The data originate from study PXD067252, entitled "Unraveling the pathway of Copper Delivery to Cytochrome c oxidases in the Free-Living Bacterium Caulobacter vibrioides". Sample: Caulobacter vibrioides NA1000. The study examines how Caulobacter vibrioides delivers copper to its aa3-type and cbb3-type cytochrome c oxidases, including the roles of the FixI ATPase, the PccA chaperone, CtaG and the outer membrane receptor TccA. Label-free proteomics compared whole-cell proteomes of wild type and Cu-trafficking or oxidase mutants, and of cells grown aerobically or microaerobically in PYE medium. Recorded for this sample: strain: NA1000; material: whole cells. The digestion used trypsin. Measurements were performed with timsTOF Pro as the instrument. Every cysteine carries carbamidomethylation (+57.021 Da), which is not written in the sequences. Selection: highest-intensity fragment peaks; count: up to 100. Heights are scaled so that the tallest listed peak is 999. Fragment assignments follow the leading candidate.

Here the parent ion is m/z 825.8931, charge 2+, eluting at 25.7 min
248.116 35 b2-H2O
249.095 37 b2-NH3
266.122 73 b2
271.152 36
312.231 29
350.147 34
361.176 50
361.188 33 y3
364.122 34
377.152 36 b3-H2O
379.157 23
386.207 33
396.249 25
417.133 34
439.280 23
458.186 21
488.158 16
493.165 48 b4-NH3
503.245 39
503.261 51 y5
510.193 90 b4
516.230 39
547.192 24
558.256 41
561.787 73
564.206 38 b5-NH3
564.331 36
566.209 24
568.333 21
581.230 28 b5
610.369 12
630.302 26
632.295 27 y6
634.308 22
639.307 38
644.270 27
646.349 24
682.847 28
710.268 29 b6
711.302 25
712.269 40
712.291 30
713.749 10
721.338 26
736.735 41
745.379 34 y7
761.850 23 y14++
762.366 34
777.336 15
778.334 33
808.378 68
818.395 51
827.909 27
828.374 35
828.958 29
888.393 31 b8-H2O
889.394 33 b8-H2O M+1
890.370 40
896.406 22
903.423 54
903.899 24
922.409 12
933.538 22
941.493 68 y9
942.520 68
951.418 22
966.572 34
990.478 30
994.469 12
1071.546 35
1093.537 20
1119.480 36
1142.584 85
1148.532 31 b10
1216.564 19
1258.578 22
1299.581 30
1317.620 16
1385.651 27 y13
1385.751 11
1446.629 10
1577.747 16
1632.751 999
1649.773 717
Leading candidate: QHEDAEPVIEAAADR, probability 0.99
Modifications: none
Chemical formula: C68H107N21O27
Monoisotopic mass: 1649.7645 Da
Error: +4.3 ppm
Protein match: Dihydrofolate synthase/folylpolyglutamate synthase (CCNA_03655, A0A0H3CDY1)
Protein positions: 199-213
Stretches of unproven order: E3-D4, P7-V8, A13-R15